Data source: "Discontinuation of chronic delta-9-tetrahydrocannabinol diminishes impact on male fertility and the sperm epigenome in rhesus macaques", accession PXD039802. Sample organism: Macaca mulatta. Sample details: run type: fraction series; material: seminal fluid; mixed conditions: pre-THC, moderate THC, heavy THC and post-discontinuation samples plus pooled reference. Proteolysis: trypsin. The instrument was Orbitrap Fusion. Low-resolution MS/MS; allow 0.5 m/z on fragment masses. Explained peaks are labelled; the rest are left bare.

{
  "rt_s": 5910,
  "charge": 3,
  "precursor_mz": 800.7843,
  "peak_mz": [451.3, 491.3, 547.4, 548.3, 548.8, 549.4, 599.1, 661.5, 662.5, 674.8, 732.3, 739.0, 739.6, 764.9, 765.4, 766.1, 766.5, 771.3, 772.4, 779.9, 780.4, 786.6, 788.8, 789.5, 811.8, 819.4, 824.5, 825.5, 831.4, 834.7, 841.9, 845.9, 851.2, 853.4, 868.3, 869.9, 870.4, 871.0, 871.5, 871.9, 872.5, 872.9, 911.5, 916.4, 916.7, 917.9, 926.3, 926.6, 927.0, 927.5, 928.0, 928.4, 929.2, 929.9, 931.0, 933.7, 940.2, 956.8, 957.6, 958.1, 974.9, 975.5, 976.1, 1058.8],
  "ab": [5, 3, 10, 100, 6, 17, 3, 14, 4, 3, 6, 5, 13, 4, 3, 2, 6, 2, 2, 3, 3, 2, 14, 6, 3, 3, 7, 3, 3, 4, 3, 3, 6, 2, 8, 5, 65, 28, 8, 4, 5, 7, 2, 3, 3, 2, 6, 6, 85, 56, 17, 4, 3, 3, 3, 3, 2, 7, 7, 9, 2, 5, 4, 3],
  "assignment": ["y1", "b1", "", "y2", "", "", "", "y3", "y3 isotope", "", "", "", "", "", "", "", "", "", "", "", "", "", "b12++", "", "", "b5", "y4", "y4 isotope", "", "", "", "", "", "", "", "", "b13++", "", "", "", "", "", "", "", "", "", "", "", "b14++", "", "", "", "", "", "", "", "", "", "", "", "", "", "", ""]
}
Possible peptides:
  [TMTpro]-WSAGLTNSQVDLYIPK[TMTpro] (highly likely, 90%)
Elemental formula: C98[13C]14H176N22[15N]4O31
Mass error: -1.5 ppm
Intensity explained: 47%
Bond coverage: 6 of 15
Observed mass: 2399.331 Da